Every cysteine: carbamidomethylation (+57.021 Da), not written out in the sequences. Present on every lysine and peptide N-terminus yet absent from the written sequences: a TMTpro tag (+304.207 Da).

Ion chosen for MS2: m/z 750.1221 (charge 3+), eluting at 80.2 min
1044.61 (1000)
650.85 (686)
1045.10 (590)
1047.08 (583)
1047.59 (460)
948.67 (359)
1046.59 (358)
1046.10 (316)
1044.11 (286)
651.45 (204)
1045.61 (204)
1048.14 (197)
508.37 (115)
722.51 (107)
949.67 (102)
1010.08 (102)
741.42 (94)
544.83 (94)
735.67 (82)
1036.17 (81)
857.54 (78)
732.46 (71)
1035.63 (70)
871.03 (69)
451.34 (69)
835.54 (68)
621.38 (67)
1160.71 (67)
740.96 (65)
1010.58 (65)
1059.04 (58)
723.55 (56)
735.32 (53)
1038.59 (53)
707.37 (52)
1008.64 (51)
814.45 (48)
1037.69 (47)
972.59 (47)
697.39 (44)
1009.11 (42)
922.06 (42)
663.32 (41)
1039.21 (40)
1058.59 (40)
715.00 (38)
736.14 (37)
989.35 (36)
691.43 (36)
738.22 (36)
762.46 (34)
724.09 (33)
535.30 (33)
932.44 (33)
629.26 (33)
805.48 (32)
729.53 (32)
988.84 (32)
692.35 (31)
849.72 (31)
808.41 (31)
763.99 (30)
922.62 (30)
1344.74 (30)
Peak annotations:
mz,ion
451.34,y1
508.37,y2
621.38,y3
722.51,y4
835.54,y5
948.67,y6
1160.71,y8
857.54,y13^2+
922.06,y14^2+
535.30,b2
663.32,b3
762.46,b4
932.44,b6
544.83,b7^2+
650.85,b9^2+
763.99,b11^2+
814.45,b12^2+
871.03,b13^2+
723.55,y4 iso1
949.67,y6 iso1
Call: TEQVGIRPDILTLGK (confidence 0.99)
Chemical formula: C88[13C]14H176N22[15N]4O29
Calculated mass: 2247.3448 Da
Error: -0.1 ppm
Matched intensity: 27%
Bond coverage: 12 of 14
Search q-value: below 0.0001
Species: Streptomyces formicae
Observed mass: 2247.344 Da

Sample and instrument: The biological material was derived from Streptomyces formicae. The sample: material: whole-cell biomass; medium: SFM agar; time: 5 days growth. For digestion, trypsin was used. Spectra were acquired by CID fragmentation; the instrument was Orbitrap Eclipse. MS2 resolution: low (0.5 m/z tolerance).